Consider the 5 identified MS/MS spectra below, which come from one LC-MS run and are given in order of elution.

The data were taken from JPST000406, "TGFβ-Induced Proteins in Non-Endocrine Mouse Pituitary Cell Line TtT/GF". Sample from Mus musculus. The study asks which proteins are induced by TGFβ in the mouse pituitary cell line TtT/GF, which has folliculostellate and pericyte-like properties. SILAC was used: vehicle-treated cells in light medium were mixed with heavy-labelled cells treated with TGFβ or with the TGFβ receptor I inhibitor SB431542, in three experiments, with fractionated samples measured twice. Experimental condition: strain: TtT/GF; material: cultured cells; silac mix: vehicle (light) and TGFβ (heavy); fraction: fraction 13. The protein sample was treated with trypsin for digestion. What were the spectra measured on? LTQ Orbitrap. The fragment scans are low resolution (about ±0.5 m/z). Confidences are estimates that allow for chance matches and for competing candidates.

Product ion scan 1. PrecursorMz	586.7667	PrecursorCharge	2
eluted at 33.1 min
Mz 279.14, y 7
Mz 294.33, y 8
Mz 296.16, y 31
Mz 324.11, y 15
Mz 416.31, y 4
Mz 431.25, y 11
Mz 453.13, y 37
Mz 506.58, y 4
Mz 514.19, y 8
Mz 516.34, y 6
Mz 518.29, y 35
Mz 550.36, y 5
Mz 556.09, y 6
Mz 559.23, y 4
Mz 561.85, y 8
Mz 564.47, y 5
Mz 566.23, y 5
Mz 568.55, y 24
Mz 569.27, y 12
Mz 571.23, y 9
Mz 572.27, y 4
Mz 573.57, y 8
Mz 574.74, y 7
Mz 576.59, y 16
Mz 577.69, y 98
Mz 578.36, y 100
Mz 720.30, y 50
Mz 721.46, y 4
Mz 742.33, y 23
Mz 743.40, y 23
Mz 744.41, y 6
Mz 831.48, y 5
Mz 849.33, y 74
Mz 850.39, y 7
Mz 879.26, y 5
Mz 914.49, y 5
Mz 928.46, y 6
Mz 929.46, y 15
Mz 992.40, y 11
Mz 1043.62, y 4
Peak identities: y2 at 294.33; a2 at 296.16; b2 at 324.11; y3 at 431.25; b3 at 453.13; y4 at 518.29; a4 at 556.09; b4-H2O at 566.23; y5-H2O at 571.23; prec-H2O(2+) at 577.69; y6 at 720.30; y6 isotope at 721.46; b6 at 742.33; y7-H2O at 831.48; y7 at 849.33; y7 isotope at 850.39; b7 at 879.26; b8 at 992.40
Rank 1: C[Carbamidomethyl]YEMASHLR[Label:13C(6)], near certain
Theoretical neutral mass: 1171.5210 Da | Backbone bonds with an ion: 6 of 8

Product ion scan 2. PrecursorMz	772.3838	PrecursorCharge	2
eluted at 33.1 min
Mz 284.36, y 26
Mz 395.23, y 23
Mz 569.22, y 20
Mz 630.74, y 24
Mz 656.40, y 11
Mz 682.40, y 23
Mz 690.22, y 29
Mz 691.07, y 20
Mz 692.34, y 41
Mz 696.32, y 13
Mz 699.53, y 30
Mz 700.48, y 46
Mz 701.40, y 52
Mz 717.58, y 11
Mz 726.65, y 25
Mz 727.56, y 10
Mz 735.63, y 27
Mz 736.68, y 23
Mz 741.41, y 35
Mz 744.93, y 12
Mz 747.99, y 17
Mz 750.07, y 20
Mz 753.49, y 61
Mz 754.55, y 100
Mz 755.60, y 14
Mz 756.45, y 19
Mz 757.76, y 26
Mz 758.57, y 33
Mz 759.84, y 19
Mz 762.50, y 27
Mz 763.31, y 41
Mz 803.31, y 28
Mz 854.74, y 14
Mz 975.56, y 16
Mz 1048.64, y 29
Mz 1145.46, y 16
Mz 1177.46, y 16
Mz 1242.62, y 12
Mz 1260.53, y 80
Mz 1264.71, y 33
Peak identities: y2 at 284.36; y5 at 569.22; b13(2+) at 630.74; b7 at 690.22; b14(2+) at 696.32; y13(2+) at 701.40; y7 at 741.41; prec-H2O(2+) at 763.31; b8 at 803.31; b10 at 975.56; y10 at 1048.64; b12 at 1145.46; y11 at 1177.46; b13-H2O at 1242.62; b13 at 1260.53; y12 at 1264.71
Rank 1: AAHSEGHITAGLDMK[Label:13C(6)], near certain
Theoretical neutral mass: 1542.7556 Da | Backbone bonds with an ion: 10 of 14

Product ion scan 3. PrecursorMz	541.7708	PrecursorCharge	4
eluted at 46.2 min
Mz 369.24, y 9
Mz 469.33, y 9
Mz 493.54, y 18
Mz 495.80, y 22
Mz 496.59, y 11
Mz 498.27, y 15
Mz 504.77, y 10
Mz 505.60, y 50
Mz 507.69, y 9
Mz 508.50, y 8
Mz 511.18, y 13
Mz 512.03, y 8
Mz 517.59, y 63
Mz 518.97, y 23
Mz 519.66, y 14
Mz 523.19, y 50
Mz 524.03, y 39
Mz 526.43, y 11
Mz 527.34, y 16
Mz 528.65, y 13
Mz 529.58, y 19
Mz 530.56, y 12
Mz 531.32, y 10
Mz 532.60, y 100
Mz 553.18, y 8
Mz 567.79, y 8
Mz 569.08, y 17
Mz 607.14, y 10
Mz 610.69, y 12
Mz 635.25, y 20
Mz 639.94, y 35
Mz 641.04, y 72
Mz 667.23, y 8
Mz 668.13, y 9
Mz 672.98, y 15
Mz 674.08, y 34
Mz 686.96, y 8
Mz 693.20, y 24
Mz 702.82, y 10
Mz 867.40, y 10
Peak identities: y8(2+) at 495.80; y4 at 532.60; y9(2+) at 553.18; y10(2+) at 610.69; y16(3+) at 641.04; y11(2+) at 667.23; y17(3+) at 674.08; y12(2+) at 702.82
Rank 1: SGVTDHYALDDHHALHLTR[Label:13C(6)], near certain
Theoretical neutral mass: 2163.0553 Da | Backbone bonds with an ion: 8 of 18

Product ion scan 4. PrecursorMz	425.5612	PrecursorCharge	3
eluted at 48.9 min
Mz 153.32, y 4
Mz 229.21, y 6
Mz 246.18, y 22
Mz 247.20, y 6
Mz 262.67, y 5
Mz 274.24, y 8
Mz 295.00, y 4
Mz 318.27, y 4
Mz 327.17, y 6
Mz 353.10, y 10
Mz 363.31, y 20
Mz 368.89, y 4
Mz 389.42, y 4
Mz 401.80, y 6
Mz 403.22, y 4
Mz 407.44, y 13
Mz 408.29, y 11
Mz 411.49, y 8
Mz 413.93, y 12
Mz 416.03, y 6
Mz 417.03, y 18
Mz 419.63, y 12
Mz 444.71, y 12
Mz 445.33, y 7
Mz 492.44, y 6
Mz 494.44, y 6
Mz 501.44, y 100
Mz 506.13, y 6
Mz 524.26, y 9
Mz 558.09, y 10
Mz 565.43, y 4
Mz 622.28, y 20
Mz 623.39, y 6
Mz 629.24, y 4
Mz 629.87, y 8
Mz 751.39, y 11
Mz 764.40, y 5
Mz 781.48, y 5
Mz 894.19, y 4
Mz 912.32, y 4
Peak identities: y1 at 153.32; a2 at 246.18; b4(2+) at 262.67; b5-H2O(2+) at 318.27; b5(2+) at 327.17; y3 at 363.31; prec-H2O(3+) at 419.63; y8(2+) at 444.71; y4 at 494.44; y9(2+) at 501.44; b4 at 524.26; y10(2+) at 558.09; y5 at 565.43; y6 at 622.28; y6 isotope at 623.39; y7 at 751.39; b7 at 781.48; b8 at 912.32
Rank 1: C[Carbamidomethyl]LIHEGAMPIK[Label:13C(6)], near certain
Theoretical neutral mass: 1273.6618 Da | Backbone bonds with an ion: 9 of 10

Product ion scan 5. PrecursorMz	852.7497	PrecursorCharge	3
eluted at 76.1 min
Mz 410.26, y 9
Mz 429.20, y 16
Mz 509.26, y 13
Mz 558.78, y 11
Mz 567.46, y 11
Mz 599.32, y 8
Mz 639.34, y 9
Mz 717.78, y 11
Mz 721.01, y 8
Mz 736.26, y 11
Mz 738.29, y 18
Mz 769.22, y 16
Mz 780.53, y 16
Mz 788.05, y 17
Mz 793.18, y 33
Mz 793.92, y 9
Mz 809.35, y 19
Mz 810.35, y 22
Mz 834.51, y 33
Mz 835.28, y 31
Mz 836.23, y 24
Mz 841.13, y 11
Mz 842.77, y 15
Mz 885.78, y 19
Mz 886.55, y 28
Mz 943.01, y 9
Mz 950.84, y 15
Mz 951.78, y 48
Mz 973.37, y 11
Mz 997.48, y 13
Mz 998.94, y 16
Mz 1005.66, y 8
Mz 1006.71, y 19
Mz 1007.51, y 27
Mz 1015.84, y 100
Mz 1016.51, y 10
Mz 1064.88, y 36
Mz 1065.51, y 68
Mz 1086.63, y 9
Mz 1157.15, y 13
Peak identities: b4-H2O at 410.26; b5-H2O at 509.26; y16(3+) at 567.46; y13(2+) at 721.01; y15(2+) at 793.18; y17(2+) at 885.78; y18(2+) at 951.78; y19-H2O(2+) at 1006.71; y19(2+) at 1015.84; y20(2+) at 1065.51; y22(2+) at 1157.15
Rank 1: ENALVQMADGSQAQLAMSHLNGHK[Label:13C(6)], very likely
Theoretical neutral mass: 2555.2316 Da | Backbone bonds with an ion: 8 of 23